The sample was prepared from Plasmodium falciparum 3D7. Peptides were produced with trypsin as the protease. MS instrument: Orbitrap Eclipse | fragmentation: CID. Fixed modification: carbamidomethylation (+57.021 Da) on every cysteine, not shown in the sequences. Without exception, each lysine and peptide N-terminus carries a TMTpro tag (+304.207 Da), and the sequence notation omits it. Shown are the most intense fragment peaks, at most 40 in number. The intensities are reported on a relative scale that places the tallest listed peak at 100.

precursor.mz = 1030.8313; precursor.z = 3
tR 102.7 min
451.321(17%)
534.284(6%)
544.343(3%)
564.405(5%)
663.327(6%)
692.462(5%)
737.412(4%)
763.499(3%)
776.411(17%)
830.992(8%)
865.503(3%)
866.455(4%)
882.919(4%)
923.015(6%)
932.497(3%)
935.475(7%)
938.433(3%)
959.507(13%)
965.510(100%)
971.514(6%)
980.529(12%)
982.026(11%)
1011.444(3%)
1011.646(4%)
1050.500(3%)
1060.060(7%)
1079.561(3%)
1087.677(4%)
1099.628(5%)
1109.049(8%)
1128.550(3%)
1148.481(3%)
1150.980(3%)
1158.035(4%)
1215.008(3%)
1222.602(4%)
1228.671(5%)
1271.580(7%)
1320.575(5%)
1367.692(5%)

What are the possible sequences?
- NDEIPLIEKS(ph)DDS(ph)EGNDK (confident)

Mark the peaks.
451.321 [y1], 737.412 [y4], 866.455 [y5], 1148.481 [y7], 1158.035 [y14^2+], 534.284 [b2], 663.327 [b3], 776.411 [b4], 1099.628 [b7], 1228.671 [b8], 830.992 [b9^2+], 1320.575 [b17^2+], 935.475 [y6-H3PO4], 1050.500 [y7-H3PO4], 882.919 [y10-H3PO4^2+], 1109.049 [y14-H3PO4^2+], 865.503 [b10-H3PO4^2+], 923.015 [b11-H3PO4^2+], 980.529 [b12-H3PO4^2+], 1128.550 [b14-H3PO4^2+]

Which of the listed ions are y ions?
y1, y4, y5, y7 and y14.

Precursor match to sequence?
Theoretical m/z = 1030.8294, thus error = +1.8 ppm.